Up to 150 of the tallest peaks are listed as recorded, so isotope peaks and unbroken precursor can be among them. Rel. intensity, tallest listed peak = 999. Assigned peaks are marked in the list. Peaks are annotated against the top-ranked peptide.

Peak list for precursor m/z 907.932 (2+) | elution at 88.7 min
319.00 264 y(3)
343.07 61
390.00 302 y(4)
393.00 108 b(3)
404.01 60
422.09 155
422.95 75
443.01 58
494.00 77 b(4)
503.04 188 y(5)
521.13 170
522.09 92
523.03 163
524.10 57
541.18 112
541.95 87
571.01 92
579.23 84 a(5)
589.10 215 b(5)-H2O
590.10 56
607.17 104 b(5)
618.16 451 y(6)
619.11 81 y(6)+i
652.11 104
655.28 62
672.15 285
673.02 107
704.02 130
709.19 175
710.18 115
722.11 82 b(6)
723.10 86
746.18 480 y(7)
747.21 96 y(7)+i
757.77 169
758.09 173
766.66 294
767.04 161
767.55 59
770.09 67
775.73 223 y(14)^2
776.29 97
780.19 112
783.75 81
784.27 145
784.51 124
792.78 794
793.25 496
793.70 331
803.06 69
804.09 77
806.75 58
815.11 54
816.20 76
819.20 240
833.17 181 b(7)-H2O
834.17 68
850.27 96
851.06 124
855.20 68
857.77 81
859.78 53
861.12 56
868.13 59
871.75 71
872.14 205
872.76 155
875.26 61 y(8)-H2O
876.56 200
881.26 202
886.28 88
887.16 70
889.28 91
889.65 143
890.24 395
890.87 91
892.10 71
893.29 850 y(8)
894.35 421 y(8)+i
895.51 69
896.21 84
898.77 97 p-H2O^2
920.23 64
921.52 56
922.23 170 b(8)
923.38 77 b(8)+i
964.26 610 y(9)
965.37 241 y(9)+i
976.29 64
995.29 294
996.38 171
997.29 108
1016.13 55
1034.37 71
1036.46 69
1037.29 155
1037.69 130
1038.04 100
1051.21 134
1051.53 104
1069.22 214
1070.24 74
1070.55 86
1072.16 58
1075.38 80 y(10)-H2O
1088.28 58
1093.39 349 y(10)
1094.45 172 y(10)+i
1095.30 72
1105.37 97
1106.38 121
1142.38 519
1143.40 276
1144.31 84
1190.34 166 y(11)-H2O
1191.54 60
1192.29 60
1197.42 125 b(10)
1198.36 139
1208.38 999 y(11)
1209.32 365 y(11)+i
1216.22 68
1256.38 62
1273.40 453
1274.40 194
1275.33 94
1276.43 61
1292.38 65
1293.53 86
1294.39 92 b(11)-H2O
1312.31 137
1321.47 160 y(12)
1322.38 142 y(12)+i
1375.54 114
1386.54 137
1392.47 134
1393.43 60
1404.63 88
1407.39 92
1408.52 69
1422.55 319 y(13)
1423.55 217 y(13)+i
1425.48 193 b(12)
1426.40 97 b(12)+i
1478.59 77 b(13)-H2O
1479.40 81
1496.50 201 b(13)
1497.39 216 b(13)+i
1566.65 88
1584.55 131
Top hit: TYQTLDEAFQDLASGR
ID confidence: almost certain
PTMs: none
Calculated monoisotopic mass: 1813.8483 Da
Share of listed intensity explained: 40%
Order not shown by the fragments: T1-Y2, S14-R16

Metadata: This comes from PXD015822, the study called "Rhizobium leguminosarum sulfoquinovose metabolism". The material is from Rhizobium cf. leguminosarum. The sample: material: whole cell lysate; treatment: sulfoquinovose. Digestion enzyme: trypsin. Mass spectrometer LTQ Orbitrap Elite, fragmentation CID. Low-resolution MS/MS; allow 0.5 m/z on fragment masses.